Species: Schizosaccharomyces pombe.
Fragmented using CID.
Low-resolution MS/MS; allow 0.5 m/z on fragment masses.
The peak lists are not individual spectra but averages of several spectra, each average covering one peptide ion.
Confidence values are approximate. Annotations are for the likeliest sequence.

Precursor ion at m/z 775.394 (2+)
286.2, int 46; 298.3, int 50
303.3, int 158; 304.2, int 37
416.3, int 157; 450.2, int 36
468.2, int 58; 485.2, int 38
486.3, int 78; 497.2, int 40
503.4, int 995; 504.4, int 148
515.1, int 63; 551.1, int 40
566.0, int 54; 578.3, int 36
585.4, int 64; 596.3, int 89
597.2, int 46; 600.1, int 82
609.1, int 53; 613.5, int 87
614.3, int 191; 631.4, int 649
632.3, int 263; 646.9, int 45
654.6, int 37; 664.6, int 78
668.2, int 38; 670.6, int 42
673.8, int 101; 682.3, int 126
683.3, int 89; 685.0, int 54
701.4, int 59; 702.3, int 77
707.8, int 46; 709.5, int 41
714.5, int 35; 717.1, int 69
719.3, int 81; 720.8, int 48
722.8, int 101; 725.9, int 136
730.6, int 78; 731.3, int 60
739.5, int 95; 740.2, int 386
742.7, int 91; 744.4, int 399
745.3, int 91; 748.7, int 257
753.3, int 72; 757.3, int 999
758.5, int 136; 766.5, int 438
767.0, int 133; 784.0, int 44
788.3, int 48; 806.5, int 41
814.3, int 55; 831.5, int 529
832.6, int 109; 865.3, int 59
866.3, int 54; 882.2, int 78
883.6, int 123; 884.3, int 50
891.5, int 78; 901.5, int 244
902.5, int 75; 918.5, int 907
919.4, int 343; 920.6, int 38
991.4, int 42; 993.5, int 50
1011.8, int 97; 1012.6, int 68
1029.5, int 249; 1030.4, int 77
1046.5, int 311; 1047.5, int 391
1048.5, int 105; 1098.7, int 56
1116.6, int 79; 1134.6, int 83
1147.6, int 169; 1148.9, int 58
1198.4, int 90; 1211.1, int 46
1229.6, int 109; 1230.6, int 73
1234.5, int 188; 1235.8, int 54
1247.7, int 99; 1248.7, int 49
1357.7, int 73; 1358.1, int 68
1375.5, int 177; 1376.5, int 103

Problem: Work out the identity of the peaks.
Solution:
- 303.3: y(2) +QR
- 416.3: y(3) +L
- 503.4: y(4) +S
- 631.4: y(5) +Q
- 744.4: y(6) +L
- 831.5: y(7) +S
- 918.5: y(8) +S
- 1046.5: y(9) +Q
- 1147.6: y(10) +T
- 1234.5: y(11) +S
- 682.3: y(12)(2+) +E
- 725.9: y(13)(2+) +S
- 632.3: b(6)
- 719.3: b(7) +S
- 806.5: b(8) +S
- 1047.5: b(10) +LQ
- 1134.6: b(11) +S
- 1247.7: b(12) +L
- 286.2: y(2)-17
- 485.2: y(4)-18
- 701.4: b(7)-18
- 702.3: b(7)-17
- 788.3: b(8)-18
- 1116.6: b(11)-18
- 1229.6: b(12)-18
- 1357.7: b(13)-18
- 614.3: b(6)-18 or y(5)-17
- 901.5: y(8)-17 or b(9)-18
- 1029.5: b(10)-18 or y(9)-17
- 766.5: precursor-18(2+)
- 504.4: y(4) M+1
- 745.3: y(6) M+1
- 832.6: y(7) M+1
- 1048.5: b(10) M+1
- 1248.7: b(12) M+1

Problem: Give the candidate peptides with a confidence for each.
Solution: VSESTQSSLQSLQR (prob. 0.99)

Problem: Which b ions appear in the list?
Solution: b6, b7, b8, b10, b11 and b12.